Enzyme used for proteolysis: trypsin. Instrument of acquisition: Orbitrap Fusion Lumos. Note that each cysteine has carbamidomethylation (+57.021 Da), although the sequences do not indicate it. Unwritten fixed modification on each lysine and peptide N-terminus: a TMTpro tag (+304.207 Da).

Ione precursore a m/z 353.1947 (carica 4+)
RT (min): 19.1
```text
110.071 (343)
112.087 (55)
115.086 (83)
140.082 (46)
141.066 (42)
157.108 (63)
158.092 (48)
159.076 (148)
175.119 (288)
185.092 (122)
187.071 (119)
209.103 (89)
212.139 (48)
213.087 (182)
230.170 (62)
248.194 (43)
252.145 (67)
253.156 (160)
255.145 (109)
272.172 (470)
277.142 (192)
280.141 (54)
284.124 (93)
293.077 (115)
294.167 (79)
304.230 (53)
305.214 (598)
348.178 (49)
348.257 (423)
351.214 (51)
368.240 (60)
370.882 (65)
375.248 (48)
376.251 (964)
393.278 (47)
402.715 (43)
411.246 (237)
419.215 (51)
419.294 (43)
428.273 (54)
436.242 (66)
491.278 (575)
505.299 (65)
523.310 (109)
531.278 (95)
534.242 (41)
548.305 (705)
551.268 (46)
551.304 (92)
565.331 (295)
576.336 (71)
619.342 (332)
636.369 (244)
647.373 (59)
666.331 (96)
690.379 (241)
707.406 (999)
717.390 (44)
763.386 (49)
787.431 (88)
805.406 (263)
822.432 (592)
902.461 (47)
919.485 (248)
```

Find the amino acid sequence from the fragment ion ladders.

The precursor m/z of 353.1947 at charge 4+ translates to a neutral mass of 1408.750 Da.

Here is the y series, read from the C-terminus and starting from water plus a proton (19.018):
y1 175.119: +156.101 = R
y2 272.172: +97.053 = P
y3 428.273: +156.101 = R
y4 565.331: +137.058 = H
y5 636.369: +71.038 = A
y6 707.406: +71.037 = A
y7 822.432: +115.026 = D
y8 919.485: +97.053 = P
Remainder from the last y ion to MH+: 490.27 = a gap that could be W, or A + D, or E + G, after taking off the terminal +304.21

b-ion series, N-terminus onward, starting at 1.007 (a proton):
b1 376.251: +375.244 = A with the terminal +304.21
b2 491.278: +115.027 = D

ADPDAAHRPR matches; calculated mass 1408.750 Da.

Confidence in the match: 0.99
What each peak is:
707.406 → y6
376.251 → b1
548.305 → y4-17
305.214 → tag ion
822.432 → y7
491.278 → b2
272.172 → y2
348.257 → a1
110.071 → imm(H)
619.342 → y5-17
565.331 → y4
175.119 → y1
805.406 → y7-17
919.485 → y8
636.369 → y5
690.379 → y6-17
411.246 → y3-17
213.087 → DP internal
159.076 → DA-28 internal
185.092 → DP-28 internal
187.071 → DA internal
255.145 → y2-17
284.124 → PDA internal
209.103 → AH internal
294.167 → HR internal
436.242 → AAHR internal
157.108 → y1-18
112.087 → imm(R-17)
280.141 → AAH internal
428.273 → y3
158.092 → y1-17
902.461 → y8-17
402.715 → y7-18(2+)